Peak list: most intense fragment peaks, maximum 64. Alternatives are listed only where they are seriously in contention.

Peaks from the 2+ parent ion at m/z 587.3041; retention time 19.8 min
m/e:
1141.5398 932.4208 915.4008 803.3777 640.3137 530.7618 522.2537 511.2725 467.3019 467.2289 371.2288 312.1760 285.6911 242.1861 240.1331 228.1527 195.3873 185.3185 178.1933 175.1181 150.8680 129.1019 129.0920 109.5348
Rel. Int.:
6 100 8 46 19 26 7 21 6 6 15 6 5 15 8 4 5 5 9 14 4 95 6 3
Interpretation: LKEYEAQHR
How sure: 99%
Calculated monoisotopic mass: 1172.5938 Da | Mass error: -0.1 ppm | Explained intensity: 63% | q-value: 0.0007 | Neutral mass: 1172.594 Da | Order not fixed by the main ion series: A6-Q7
Fragment assignments: y1 175.1181, b2 242.1861, y2 312.1760, b3 371.2288, y4 511.2725, y8-NH3++ 522.2537, y8++ 530.7618, y5 640.3137, y6 803.3777, y7-NH3 915.4008, y7 932.4208

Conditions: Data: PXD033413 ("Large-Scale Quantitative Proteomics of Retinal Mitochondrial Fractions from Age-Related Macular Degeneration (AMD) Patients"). The sample was prepared from Homo sapiens. The sample: material: retinal pigment epithelium, organelle-enriched fraction; clinical group: no AMD (Minnesota Grading System stage 1). The protein sample was treated with trypsin for digestion. Which instrument? Orbitrap Fusion Lumos.